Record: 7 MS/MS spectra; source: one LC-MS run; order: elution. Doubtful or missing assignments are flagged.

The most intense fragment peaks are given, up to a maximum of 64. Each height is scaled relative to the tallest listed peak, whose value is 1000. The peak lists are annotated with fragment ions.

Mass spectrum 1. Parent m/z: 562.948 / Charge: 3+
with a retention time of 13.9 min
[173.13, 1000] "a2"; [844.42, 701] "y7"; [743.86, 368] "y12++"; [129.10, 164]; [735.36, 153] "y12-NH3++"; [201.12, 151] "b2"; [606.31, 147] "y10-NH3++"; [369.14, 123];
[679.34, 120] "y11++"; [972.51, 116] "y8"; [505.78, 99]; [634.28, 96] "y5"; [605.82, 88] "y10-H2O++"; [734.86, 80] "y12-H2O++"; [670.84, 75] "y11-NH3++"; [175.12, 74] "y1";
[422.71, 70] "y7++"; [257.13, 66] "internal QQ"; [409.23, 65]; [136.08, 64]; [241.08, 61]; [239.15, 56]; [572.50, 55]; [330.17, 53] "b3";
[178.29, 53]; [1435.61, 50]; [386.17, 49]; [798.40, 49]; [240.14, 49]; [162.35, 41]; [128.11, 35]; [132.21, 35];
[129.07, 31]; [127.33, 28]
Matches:
#1 SIEEQQKPLTDS[+27.9949]QR	25%
#2 SIEEQQKPLT[+27.9949]DSQR	15%
Localization is not certain.

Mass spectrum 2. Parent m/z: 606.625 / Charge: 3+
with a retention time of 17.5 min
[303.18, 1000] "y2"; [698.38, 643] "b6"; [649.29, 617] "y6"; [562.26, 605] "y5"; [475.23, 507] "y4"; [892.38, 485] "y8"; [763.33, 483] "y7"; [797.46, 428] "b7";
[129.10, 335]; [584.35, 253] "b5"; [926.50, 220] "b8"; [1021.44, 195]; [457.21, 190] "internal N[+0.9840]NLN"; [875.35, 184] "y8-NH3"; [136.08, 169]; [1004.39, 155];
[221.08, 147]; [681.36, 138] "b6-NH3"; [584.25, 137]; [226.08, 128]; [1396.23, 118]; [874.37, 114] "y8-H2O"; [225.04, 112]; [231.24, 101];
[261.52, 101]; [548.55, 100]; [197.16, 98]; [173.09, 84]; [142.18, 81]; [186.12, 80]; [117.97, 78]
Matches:
#1 KIN[+0.9840]NLNVEENSSGDQR	55%
#2 KINN[+0.9840]LNVEENSSGDQR	40%
Localization is not certain.
Protein's organism: Homo sapiens

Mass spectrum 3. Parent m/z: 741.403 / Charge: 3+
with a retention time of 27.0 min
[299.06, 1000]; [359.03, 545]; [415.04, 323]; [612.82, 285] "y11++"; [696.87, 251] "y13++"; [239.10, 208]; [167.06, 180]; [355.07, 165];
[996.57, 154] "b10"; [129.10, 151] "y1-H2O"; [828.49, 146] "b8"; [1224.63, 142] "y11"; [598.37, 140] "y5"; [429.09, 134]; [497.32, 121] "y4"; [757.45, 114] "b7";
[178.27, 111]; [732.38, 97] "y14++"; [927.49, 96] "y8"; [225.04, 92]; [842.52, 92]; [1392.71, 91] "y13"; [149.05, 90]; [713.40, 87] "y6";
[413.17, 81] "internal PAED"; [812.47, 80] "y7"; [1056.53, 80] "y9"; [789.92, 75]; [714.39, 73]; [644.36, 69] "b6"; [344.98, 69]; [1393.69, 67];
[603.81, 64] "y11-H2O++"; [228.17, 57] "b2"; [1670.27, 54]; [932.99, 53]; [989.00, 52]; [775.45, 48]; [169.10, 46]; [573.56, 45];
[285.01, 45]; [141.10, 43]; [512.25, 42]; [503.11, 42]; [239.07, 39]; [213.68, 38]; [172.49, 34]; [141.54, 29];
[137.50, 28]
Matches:
#1 VKESSIIAPAPAEDVDTPPRK picked at isotope +2	99%
Bonds covered: 11 of 20
Protein's organism: Homo sapiens

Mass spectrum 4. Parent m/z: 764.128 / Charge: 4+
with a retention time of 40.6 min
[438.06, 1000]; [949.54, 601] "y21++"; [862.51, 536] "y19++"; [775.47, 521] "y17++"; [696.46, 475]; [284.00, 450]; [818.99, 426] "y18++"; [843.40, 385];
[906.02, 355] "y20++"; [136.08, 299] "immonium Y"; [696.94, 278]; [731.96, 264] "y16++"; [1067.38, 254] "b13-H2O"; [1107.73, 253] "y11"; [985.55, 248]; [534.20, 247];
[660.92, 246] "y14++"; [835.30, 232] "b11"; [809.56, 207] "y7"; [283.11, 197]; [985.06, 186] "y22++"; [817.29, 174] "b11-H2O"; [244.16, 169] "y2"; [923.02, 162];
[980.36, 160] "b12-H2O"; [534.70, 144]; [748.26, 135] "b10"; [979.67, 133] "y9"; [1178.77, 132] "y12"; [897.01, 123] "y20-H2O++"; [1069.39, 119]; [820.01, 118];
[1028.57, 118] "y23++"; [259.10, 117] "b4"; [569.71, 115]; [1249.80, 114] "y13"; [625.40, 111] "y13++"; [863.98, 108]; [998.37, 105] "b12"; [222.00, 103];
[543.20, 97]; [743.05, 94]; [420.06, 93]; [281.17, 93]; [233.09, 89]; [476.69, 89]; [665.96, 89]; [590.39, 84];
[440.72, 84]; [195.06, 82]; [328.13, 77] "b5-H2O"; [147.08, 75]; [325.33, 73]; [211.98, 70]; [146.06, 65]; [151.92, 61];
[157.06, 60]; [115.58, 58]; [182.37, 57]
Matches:
#1 SGGGSC[+71.0371]GGGGSYSASSSSSAAAAAGAAVLPVKKPK	70%

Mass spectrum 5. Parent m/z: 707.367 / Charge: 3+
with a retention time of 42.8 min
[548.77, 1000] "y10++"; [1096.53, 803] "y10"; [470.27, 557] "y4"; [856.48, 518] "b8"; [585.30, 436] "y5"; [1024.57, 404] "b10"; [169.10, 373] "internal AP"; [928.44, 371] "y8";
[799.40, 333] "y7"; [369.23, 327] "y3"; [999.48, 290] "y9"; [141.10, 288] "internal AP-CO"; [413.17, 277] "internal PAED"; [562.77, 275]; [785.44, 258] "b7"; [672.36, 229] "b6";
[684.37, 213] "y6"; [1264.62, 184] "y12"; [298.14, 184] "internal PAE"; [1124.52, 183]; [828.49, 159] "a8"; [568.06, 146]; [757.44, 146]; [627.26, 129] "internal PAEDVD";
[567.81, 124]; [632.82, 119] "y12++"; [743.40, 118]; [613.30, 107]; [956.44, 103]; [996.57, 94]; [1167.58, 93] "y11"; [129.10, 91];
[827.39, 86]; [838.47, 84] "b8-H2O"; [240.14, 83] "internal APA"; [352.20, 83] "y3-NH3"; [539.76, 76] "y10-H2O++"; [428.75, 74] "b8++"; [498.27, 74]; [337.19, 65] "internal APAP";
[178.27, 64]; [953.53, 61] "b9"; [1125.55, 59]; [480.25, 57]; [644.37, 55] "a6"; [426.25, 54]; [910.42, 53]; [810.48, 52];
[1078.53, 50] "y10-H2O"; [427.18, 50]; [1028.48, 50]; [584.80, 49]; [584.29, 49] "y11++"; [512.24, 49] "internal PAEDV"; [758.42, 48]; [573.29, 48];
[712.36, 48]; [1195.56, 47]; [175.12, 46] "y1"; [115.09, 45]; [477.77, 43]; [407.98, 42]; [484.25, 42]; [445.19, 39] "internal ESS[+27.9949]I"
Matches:
#1 VKESS[+27.9949]IIAPAPAEDVDTPPR	30%
#2 VKES[+27.9949]SIIAPAPAEDVDTPPR	30%
#3 [+27.9949]-VKESSIIAPAPAEDVDTPPR	20%
Localization is not certain.
Protein's organism: Homo sapiens

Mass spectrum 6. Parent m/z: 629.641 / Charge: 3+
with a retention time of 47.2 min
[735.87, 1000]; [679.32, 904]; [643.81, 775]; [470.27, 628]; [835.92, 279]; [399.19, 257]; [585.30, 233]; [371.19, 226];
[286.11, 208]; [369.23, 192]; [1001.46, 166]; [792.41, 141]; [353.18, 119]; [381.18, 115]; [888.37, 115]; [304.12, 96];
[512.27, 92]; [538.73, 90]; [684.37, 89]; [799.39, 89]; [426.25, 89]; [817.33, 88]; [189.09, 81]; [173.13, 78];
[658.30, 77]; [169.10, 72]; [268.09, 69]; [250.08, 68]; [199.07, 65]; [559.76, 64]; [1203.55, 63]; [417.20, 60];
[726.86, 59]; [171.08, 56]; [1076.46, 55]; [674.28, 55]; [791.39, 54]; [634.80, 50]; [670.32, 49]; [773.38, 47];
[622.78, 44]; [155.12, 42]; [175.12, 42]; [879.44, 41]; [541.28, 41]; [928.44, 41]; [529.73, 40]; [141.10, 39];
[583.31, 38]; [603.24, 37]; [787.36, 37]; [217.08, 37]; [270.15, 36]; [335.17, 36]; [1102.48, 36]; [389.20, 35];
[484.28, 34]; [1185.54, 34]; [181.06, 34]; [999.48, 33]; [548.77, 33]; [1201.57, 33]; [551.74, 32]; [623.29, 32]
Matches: unassigned

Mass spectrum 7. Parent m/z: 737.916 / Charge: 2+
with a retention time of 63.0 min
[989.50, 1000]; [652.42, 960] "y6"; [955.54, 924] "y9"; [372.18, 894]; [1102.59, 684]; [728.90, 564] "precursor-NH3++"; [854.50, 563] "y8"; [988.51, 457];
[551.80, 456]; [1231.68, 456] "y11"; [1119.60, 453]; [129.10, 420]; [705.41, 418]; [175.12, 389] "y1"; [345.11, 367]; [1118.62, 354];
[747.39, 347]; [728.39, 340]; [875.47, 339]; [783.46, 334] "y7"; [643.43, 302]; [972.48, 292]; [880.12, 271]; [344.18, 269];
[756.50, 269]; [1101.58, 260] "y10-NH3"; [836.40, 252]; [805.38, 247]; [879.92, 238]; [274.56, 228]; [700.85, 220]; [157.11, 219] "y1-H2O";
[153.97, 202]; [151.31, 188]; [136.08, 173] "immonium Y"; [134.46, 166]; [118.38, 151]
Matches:
#1 KNLYTAMPLPIGR picked at isotope +1	99%
Bonds covered: 6 of 12
Protein's organism: Homo sapiens

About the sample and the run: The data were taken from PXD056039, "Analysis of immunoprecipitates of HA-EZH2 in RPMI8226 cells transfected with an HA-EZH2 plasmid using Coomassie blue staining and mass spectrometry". The material is from Homo sapiens. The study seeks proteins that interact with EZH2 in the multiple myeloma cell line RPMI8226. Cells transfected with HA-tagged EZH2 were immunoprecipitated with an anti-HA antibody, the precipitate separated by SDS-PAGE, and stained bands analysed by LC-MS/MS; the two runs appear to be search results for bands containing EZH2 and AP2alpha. The sample: strain: RPMI8226; material: myeloma cell line immunoprecipitate; genotype: transfected with HA-EZH2 plasmid; treatment: anti-HA immunoprecipitation (bait HA-EZH2); extract: anti-HA immunoprecipitate, SDS-PAGE gel band, trypsin digest. Digestion of the proteins employed trypsin. Acquisition: HCD on LTQ Orbitrap.